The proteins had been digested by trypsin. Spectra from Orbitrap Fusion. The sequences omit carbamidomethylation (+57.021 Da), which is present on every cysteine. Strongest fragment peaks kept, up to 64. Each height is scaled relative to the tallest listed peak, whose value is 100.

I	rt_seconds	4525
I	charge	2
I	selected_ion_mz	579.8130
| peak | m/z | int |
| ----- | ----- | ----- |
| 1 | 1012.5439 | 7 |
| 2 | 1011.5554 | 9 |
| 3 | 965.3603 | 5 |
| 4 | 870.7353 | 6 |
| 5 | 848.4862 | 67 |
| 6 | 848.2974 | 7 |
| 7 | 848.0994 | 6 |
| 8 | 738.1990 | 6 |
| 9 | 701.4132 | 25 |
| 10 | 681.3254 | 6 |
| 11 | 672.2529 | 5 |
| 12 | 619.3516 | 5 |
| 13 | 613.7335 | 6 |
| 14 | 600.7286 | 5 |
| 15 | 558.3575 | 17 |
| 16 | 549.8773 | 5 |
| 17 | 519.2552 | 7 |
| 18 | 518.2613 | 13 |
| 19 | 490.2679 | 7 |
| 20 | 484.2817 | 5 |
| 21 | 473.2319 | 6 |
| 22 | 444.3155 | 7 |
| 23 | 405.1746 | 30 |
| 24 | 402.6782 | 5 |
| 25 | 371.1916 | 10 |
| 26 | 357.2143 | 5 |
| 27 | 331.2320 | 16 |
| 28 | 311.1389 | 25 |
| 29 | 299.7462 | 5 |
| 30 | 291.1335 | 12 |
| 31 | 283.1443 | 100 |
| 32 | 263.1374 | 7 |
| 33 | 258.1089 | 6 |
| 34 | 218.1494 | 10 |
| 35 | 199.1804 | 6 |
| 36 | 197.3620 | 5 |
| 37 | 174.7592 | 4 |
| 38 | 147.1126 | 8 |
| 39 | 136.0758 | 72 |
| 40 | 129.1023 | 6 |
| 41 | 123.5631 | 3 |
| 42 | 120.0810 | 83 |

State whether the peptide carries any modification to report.
Yes. Mods: methylation on E4.

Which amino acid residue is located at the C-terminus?
K, that is, lysine.

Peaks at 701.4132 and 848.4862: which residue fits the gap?
It works out to 147.0730, which fits phenylalanine (F) (residue mass 147.0684).

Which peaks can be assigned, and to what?
y1 +K	147.1126
y2 +A	218.1494
y3 +L	331.2320
y4 +L	444.3155
y5 +N	558.3575
y6 +E[Methyl]	701.4132
y7 +F	848.4862
y8 +Y	1011.5554
b2 +FY	311.1389
y1-H2O	129.1023
a2	283.1443
int. E[Methyl]N	258.1089
int. FE[Methyl]-CO	263.1374
int. FE[Methyl]	291.1335
int. E[Methyl]NL	371.1916
int. FE[Methyl]N	405.1746
int. FE[Methyl]NL	518.2613
imm(F)	120.0810
imm(Y)	136.0758

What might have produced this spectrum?
FYFE[Methyl]NLLAK
Confidence in the match: 0.90

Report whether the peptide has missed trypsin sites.
None.

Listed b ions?
b2.

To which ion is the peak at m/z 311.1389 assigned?
The identity of the m/z 311.1389 peak is b2: the first 2 residues (FY), charge 1+.